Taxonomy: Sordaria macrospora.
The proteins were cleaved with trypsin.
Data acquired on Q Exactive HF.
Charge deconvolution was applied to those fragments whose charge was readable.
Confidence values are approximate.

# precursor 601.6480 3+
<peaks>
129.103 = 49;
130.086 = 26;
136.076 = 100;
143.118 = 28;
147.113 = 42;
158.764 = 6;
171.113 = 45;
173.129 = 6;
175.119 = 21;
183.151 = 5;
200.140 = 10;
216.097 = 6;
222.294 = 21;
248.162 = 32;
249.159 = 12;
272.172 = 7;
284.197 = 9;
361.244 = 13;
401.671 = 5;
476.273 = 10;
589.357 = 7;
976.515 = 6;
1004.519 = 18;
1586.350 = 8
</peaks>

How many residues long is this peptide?
A total of 16 residues.

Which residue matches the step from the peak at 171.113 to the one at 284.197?
Taking the difference yields 113.084, in agreement with leucine or isoleucine (L/I), residue mass 113.084.

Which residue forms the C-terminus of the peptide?
Lysine (K).

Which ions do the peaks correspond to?
y1 at 147.113 | y2 at 248.162 | y3 at 361.244 | y4 at 476.273 | y5 at 589.357 | y9 at 1004.519 | b2 at 171.113 | b3 at 284.197 | y1-H2O at 129.103 | y1-NH3 at 130.086 | a2 at 143.118 | SQ internal at 216.097 | Y immonium at 136.076

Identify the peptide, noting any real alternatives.
1. LGLYSQHSAEQLDLTK (99%)

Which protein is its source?
ABC transporter domain-containing protein (SMACR_05099, A0A8S8ZWU8), residues 459 to 474.